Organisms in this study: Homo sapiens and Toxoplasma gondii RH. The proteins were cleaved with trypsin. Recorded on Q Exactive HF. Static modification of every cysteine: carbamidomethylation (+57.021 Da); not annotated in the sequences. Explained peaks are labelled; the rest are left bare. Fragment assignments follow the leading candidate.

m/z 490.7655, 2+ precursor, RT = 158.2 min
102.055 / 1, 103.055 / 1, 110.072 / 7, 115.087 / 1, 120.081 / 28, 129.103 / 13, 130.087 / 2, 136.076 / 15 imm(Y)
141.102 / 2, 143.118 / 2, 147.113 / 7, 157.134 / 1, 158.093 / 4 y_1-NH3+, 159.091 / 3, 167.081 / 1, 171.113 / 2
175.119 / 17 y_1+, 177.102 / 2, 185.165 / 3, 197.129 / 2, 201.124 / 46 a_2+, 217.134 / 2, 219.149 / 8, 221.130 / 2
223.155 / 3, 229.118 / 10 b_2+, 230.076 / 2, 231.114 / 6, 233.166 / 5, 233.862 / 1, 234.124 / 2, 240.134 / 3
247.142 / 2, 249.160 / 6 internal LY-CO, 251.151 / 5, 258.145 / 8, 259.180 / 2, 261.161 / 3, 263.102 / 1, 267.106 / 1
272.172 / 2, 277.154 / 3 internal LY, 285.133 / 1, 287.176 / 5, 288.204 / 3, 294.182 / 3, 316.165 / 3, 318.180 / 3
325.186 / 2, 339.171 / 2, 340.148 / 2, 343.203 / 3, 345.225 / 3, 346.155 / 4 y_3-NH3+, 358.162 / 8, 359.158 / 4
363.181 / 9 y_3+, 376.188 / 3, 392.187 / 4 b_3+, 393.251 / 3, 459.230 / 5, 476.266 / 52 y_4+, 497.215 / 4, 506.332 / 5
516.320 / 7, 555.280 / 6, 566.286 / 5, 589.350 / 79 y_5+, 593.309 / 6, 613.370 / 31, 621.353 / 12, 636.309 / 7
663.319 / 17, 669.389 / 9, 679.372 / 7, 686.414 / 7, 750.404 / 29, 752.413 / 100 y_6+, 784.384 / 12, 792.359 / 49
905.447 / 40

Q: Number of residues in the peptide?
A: 8 amino acid residues.

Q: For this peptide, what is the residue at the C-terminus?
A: Arginine [R].

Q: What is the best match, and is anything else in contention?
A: DLYLLMGR
Reliability: 98%

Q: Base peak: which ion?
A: m/z 752.413, ion y_6+, the last 6 residues (YLLMGR), charge 1+.

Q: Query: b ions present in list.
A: b2 and b3.

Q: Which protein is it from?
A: TPR domain-containing protein (BN1205_079020, B6KAM8, Toxoplasma gondii), residues 1163 to 1170.

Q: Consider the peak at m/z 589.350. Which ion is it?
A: m/z 589.350: y_5+, the last 5 residues (LLMGR), charge 1+.